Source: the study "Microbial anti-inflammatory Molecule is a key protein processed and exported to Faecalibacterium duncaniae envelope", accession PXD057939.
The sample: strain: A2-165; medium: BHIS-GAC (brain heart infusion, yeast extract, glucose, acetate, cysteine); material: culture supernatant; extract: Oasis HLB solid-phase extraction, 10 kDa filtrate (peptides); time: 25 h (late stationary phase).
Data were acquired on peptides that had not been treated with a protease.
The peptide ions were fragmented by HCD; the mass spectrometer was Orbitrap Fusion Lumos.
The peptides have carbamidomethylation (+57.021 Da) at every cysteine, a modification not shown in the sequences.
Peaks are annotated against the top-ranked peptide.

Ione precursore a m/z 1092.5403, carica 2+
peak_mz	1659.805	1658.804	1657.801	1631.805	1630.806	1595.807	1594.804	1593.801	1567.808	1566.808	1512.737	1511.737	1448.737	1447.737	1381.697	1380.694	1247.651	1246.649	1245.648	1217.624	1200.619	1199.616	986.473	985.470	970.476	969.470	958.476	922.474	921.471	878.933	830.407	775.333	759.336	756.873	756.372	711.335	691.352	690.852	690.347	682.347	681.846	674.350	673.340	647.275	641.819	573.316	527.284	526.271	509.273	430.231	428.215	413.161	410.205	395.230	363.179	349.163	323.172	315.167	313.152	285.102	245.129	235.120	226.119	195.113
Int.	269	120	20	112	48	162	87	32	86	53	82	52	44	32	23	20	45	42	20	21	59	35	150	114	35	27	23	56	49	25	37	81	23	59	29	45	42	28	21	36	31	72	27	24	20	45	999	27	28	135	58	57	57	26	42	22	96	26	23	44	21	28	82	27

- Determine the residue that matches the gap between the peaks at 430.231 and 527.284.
  Between the peaks lies a gap of 97.053, matching proline (P), for which the residue mass is 97.053.

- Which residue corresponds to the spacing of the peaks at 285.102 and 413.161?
  It works out to 128.059, which fits glutamine (Q) (residue mass 128.059).

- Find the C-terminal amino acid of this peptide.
  Valine (V)

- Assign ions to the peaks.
  y5 (527.28) | y4 (430.23) | b8 (985.47) | internal-PPQ (323.17) | b6 (775.33) | y6 (674.35) | b3 (413.16) | internal-PPQS (410.21) | b8-CH4SO iso1 (922.47) | b8-CH4SO (921.47) | internal-PHQPL (573.32) | b6-CH4SO (711.34) | b2 (285.10) | internal-HQP (363.18) | b12²⁺ iso2 (691.35) | y11 (1199.62) | b14-CH4SO (1593.80) | b12²⁺ iso1 (690.85) | y5-H2O (509.27) | internal-PPTVM (526.27) | internal-PPTVMF (673.34) | internal-PPTV (395.23) | y3-H2O (315.17) | b5 (647.28) | internal-PQS (313.15) | b3-CH4SO (349.16) | b12²⁺ (690.35) | b14 (1657.80)

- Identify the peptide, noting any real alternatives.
  M[Oxidation]HQPHQPLPPTVMFPPQSV, 98%

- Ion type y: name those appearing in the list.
  y4, y5, y6 and y11.

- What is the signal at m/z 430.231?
  The ion at m/z 430.231 is y4, corresponding to the last 4 residues (PQSV), charge 1+.